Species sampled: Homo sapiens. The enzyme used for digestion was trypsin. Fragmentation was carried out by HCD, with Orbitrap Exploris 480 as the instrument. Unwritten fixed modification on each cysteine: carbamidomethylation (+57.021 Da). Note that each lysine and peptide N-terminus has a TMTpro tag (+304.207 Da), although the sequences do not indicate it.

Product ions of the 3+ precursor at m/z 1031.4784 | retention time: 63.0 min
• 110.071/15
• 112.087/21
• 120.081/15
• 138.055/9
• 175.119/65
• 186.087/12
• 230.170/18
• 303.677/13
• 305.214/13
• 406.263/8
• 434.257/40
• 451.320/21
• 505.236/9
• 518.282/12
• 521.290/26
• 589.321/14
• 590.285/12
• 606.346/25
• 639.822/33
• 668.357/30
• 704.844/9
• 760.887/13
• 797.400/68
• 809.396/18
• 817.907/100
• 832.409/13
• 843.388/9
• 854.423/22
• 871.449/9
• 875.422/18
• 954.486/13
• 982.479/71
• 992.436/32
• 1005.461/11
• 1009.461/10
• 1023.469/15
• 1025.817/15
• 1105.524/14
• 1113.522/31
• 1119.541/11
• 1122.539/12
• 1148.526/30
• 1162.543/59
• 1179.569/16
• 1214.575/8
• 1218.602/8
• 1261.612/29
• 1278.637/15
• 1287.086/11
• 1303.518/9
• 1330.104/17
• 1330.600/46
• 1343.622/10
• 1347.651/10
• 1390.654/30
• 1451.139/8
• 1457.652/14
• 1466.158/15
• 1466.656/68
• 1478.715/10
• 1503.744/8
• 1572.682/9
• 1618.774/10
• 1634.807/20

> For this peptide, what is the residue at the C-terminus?
Arginine, i.e. R.

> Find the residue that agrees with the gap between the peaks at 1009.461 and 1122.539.
The gap comes to 113.078. The residue that fits is leucine or isoleucine (L/I), residue mass 113.084.

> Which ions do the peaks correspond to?
y1 +R at 175.119, y5 at 606.346, y5++ at 303.677, y8 +CNE at 1009.461, y8++ at 505.236, y9 +I at 1122.539, y10 +G at 1179.569, y10++ at 590.285, y11 +V at 1278.637, y11++ at 639.822, y13++ +IE at 760.887, y14 +N at 1634.807, y14++ at 817.907, y15++ +D at 875.422, y20++ at 1148.526, y23++ +SFE at 1330.104, b1 +E at 434.257, b2 +S at 521.290, b3 +F at 668.357, b4 +E at 797.400, b5 +G at 854.423, b6 +Q at 982.479, b7 +M at 1113.522, b8 +T at 1214.575, b9 +E at 1343.622, b11 +DN at 1572.682, y4-NH3 at 518.282, y5-NH3 at 589.321, y7-NH3 at 832.409, y8-NH3 at 992.436, y9-NH3 at 1105.524, y10-NH3 at 1162.543, y11-NH3 at 1261.612, y12-NH3 at 1390.654, y13-NH3 at 1503.744, y14-NH3++ at 809.396, a1 at 406.263, a6 at 954.486, prec-NH3+++ at 1025.817, internal GQ at 186.087, imm R-NH3 at 112.087, imm F at 120.081, intact tag at 305.214, y23++ isotope at 1330.600

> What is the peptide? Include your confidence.
ESFEGQMTEDNIEVGICNEAGFRR - good

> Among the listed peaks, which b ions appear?
b1, b2, b3, b4, b5, b6, b7, b8, b9 and b11.